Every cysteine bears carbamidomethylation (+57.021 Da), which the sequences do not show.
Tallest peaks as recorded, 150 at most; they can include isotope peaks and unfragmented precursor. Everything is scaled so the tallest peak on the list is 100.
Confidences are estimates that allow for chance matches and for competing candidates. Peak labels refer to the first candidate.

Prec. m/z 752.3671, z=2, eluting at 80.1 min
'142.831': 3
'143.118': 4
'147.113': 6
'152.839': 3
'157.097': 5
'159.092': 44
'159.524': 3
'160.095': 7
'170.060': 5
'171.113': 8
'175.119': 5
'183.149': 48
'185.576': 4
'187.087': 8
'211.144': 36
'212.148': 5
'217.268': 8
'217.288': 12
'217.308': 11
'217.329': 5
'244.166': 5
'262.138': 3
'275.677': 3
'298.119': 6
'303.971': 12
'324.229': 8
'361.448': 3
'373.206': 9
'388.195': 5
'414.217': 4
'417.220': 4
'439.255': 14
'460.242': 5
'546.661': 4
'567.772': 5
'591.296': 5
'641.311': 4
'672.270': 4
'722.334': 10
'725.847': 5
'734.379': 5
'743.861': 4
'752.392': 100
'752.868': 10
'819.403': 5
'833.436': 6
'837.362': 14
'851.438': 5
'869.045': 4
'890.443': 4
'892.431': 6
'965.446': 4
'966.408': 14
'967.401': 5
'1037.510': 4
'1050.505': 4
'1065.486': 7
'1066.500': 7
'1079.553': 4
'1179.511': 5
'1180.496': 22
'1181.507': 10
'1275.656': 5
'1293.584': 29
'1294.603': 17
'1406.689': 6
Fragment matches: 147.113 y1, 183.149 a2, 211.144 b2, 212.148 b2 isotope, 262.138 y2, 324.229 b3, 439.255 b4, 591.296 y5, 722.334 y6, 743.861 prec-NH3++, 837.362 y7, 966.408 y8, 1065.486 y9, 1180.496 y10, 1181.507 y10 isotope, 1293.584 y11, 1406.689 y12
Suggested sequence: PIIDVEN(+0.98)MTDLDK
Confidence in the match: very high, 99%
Molecular formula: C64H106N14O25S | Error: +1.5 ppm | Matched intensity: 37% | Source protein: Guanine nucleotide-binding protein subunit gamma (gngt1, Q6PBN9) | Residues: 2-14 | Precursor neutral mass: 1502.720 Da | Stretches of unproven order: T9-L11

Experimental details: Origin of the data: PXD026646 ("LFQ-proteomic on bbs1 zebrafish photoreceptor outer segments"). The sample comes from Danio rerio. Sample conditions: material: photoreceptor outer segments (retina); genotype: bbs1 knockout; time: adult, 5 months; extract: sucrose gradient enriched outer segments. The protein sample was treated with trypsin for digestion. Instrument = Q Exactive HF; fragmentation = HCD.